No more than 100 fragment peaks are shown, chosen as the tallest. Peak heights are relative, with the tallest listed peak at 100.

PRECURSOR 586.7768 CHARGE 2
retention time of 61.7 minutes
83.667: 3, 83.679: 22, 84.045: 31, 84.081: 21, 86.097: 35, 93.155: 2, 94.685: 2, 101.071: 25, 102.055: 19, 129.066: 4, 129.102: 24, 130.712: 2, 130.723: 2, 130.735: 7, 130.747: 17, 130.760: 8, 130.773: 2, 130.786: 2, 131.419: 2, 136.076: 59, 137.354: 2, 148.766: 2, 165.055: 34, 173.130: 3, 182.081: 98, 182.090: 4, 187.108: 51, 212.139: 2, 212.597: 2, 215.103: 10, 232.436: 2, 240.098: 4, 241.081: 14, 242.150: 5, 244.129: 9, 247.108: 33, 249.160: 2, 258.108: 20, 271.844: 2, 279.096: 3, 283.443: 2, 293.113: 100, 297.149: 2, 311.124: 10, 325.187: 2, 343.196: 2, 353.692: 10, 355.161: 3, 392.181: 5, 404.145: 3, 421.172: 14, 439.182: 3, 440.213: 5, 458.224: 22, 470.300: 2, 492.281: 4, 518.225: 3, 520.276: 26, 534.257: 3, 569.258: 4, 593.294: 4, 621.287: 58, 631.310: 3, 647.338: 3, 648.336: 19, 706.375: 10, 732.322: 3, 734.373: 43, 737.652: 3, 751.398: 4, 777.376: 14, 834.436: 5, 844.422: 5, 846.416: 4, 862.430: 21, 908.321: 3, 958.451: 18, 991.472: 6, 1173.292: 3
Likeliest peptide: DVKDYIQEY
How sure: 0.99
Mods: none; Theoretical neutral mass: 1171.5397 Da; Matched intensity: 72%; Bond coverage: 7 of 8; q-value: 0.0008; Order taken from the database: D1-V2
What each peak is:
ion	m/z
y(2)-H2O	293.113
y(1)	182.081
Y immonium	136.076
b(5)	621.287
a(2)	187.108
b(6)	734.373
L/I immonium	86.097
E-H2O immonium	84.045
KDYI internal	520.276
Q immonium	101.071
b(4)	458.224
b(7)	862.430
K-NH3 immonium	84.081
QE internal	258.108
E immonium	102.055
y(7)	958.451
y(3)-H2O	421.172
a(6)	706.375
y(2)	311.124
b(2)	215.103
KD internal	244.129
b(8)	991.472
a(7)	834.436
DYI internal	392.181
b(4)-H2O	440.213
b(7)-H2O	844.422
IQ internal	242.150
a(5)	593.294
QE-H2O internal	240.098
DY internal	279.096
y(3)	439.182
y(4)-H2O	534.257
b(3)	343.196
b(3)-H2O	325.187

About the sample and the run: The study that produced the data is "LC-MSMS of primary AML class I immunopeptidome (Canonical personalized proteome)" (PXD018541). Species sampled: Homo sapiens. Sample conditions: material: leukemic blasts; clinical group: acute myeloid leukemia; extract: MHC class I peptides. Data were acquired on peptides that had not been treated with a protease. Acquisition was done on Q Exactive HF.